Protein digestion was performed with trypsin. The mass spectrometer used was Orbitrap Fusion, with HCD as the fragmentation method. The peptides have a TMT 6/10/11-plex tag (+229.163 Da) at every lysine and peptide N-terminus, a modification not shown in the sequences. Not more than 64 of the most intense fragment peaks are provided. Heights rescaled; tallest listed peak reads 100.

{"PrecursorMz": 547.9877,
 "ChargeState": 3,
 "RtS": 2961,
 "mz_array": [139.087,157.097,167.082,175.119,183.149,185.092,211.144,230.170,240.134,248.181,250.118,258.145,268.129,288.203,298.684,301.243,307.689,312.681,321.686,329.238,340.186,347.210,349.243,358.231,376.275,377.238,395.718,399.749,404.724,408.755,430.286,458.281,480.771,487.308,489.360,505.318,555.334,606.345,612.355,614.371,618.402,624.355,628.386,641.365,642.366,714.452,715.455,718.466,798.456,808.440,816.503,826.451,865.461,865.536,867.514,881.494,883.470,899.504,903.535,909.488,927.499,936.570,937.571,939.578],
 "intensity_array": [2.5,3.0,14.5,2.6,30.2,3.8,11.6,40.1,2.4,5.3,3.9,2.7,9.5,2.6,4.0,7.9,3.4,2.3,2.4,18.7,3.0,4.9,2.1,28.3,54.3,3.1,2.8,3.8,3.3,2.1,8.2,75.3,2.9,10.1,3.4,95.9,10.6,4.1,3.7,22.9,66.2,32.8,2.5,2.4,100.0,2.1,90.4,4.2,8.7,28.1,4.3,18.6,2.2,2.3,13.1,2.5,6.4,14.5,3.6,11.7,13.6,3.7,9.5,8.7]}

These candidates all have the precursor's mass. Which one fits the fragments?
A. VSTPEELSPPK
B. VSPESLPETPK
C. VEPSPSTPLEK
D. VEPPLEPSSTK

The answer is C, VEPSPSTPLEK. Counting the matched b and y ions gives 3 for A, 3 for B, 14 for C and 4 for D.

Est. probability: 0.99
Matched peaks:
157.097,internal-PS-CO
167.082,internal-PS-H2O
183.149,internal-PL-CO
185.092,internal-PS
211.144,internal-PL
230.170,tag ion
301.243,a1
329.238,b1
340.186,internal-PLE
358.231,y4++
376.275,y1
399.749,y5-H2O++
408.755,y5++
430.286,a2
458.281,b2
487.308,y2-H2O
505.318,y2
555.334,b3
614.371,a4
618.402,y3
624.355,b4-H2O
642.366,b4
715.455,y4
798.456,a6
808.440,b6-H2O
816.503,y5
826.451,b6
899.504,a7
903.535,y6
909.488,b7-H2O
927.499,b7